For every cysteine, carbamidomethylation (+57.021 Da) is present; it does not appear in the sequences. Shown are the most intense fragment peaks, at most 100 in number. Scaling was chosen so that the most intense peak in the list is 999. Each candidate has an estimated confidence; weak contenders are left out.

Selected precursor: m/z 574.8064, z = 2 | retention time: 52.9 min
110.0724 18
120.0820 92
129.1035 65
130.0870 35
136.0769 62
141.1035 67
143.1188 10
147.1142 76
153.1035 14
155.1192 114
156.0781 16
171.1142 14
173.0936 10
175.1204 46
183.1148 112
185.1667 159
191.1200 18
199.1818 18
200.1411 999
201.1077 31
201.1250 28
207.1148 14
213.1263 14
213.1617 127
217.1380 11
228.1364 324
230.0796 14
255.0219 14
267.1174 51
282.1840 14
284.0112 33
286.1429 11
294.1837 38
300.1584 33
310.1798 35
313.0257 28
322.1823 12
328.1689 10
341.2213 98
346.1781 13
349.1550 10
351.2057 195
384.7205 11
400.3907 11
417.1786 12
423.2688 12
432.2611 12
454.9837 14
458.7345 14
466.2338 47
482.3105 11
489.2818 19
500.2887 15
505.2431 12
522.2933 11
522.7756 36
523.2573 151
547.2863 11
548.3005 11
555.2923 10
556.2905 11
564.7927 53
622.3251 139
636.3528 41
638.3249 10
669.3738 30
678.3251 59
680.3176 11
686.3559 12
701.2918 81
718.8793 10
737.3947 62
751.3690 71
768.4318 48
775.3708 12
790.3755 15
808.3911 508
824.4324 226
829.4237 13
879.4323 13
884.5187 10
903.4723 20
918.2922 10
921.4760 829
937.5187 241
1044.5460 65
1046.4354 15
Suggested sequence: NILGEVGDGFK
Reliability: very high, 99%
Modifications: none | Molecular formula: C51H81N13O17 | Precursor error: +9.5 ppm | Precursor neutral mass: 1147.598 Da
Fragment ions:
- imm. F, 120.0820
- y1-H2O, 129.1035
- y1-NH3, 130.0870
- int(LG-CO), 143.1188
- y1, 147.1142
- int(LG), 171.1142
- a2, 200.1411
- b2, 228.1364
- int(GDG), 230.0796
- int(GEV), 286.1429
- y2, 294.1837
- int(LGE), 300.1584
- b3, 341.2213
- y3, 351.2057
- y4, 466.2338
- y5-H2O, 505.2431
- y5, 523.2573
- y6, 622.3251
- y7, 751.3690
- y8-H2O, 790.3755
- y8, 808.3911
- y9-H2O, 903.4723
- y9, 921.4760

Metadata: The sample is from Homo sapiens. Peptides were fragmented with HCD.